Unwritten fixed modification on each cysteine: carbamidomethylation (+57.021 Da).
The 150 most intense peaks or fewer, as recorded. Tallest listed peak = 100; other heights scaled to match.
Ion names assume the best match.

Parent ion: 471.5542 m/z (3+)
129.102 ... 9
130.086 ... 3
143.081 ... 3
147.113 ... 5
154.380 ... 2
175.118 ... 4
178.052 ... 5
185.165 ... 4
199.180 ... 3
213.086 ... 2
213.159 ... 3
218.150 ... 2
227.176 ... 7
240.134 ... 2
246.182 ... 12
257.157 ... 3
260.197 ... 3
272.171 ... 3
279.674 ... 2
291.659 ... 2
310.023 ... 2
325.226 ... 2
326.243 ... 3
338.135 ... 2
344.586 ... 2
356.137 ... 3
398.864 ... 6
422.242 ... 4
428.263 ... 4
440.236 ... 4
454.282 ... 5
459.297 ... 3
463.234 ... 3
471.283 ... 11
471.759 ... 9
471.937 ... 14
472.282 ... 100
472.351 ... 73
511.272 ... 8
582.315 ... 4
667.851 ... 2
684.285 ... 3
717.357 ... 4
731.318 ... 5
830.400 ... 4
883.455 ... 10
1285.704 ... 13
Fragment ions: 175.12 [y1] | 440.24 [y3] | 511.27 [y4] | 582.32 [y5] | 291.66 [y5(2+)] | 883.46 [y8] | 398.86 [y11(3+)] | 356.14 [b3] | 684.29 [b7] | 213.09 [b4-H2O(2+)]
Peptide: SMHSSPGFAAHQR
Match confidence: high
Modifications: none; Monoisotopic mass: 1411.6415 Da; Precursor error: -0.5 ppm; Bond coverage: 8 of 12; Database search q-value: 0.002; Protein match: Protein NPAT (Npat, Q8BMA5); Position in protein: 98-110; Species: Mus musculus; Residues the ladder does not order: S1-M2, P6-G7, H11-Q12

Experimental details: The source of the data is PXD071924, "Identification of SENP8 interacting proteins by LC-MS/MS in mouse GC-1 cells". The sample analysed here came from Mus musculus. Sample details: strain: GC-1 spermatogonial cell line; material: cell lysate; genotype: Flag-SENP8 overexpression; extract: anti-Flag immunoprecipitation, in-gel digest. The proteins were cleaved with trypsin. Source instrument: Orbitrap Fusion Lumos. Multiply charged fragments may be listed at their singly charged m/z, since the data were charge-deconvoluted.